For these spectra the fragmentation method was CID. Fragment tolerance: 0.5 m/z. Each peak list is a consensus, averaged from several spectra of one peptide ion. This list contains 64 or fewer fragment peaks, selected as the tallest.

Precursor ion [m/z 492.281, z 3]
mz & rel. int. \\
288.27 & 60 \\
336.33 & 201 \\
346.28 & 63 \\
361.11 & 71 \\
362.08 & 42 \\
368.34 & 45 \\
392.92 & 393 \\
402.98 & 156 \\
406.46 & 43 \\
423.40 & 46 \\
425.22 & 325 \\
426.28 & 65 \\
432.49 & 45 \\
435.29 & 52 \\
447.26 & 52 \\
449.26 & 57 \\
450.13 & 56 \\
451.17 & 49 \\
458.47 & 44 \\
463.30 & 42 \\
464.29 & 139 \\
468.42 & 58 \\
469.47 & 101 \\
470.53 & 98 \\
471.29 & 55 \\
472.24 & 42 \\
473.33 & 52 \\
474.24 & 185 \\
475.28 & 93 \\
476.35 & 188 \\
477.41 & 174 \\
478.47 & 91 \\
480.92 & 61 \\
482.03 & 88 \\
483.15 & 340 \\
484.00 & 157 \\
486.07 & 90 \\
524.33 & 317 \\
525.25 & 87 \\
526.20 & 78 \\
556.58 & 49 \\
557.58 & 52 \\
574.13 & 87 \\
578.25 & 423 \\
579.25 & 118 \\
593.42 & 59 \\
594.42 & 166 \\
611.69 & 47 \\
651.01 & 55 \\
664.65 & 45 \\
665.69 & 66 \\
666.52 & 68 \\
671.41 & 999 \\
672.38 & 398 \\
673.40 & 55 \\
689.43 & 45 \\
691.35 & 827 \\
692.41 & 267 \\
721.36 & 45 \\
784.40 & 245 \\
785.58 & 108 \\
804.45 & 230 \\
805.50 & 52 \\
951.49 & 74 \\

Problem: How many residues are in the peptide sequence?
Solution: It contains 11 residues.

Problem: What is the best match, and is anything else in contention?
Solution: [iTRAQ4plex]-GFDNIIFVHIR
Reliability: confident, 99%

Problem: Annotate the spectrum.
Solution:
mz,ion
288.27,y2
425.22,y3
524.33,y4
671.41,y5
336.33,y5²⁺
784.40,y6
392.92,y6²⁺
449.26,y7²⁺
464.29,b3
578.25,b4
691.35,b5
346.28,b5²⁺
804.45,b6
402.98,b6²⁺
951.49,b7
476.35,b7²⁺
594.42,b9²⁺
651.01,b10²⁺
426.28,y3 13C
525.25,y4 13C
579.25,b4 13C
672.38,y5 13C
692.41,b5 13C
785.58,y6 13C
805.50,b6 13C

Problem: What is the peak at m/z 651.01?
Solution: That peak, m/z 651.01, is b10²⁺: the first 10 residues (GFDNIIFVHI), charge 2+.

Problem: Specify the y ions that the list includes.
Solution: y2, y3, y4, y5, y6 and y7.

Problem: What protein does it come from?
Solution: Probable plastid-lipid-associated protein 12, chloroplastic (PAP12, Q8LAP6), residues 397 to 407.